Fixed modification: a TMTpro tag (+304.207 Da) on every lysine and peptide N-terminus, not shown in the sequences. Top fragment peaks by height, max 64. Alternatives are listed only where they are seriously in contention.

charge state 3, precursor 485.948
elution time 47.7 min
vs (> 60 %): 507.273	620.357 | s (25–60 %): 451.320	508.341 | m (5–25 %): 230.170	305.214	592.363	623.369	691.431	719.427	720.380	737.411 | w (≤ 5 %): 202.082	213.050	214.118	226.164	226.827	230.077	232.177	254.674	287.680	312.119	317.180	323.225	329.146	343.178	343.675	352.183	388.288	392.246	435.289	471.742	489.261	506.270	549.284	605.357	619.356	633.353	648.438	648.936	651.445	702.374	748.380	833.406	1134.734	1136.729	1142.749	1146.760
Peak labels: 451.320 = y1+ | 226.164 = y1++ | 508.341 = y2+ | 254.674 = y2++ | 623.369 = y3+ | 737.411 = y4+ | 392.246 = b1+ | 507.273 = b2+ | 620.357 = b3+ | 719.427 = b4+ | 605.357 = y3-H2O+ | 720.380 = y4-NH3+ | 489.261 = b2-H2O+ | 592.363 = a3+ | 691.431 = a4+ | 202.082 = int(ND-CO) | 214.118 = int(VN) | 230.077 = int(ND) | 329.146 = int(VND) | 305.214 = whole tag
Interpretation: SDLVNDGK
Confidence in the match: 99%
Calculated mass: 1454.8226 Da; Intensity explained: 83%; Cleavages seen: 7 of 7; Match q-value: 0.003; Measured neutral mass: 1454.822 Da; Order not fixed by the main ion series: none

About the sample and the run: The digestion used trypsin. Instrument: Orbitrap Fusion Lumos.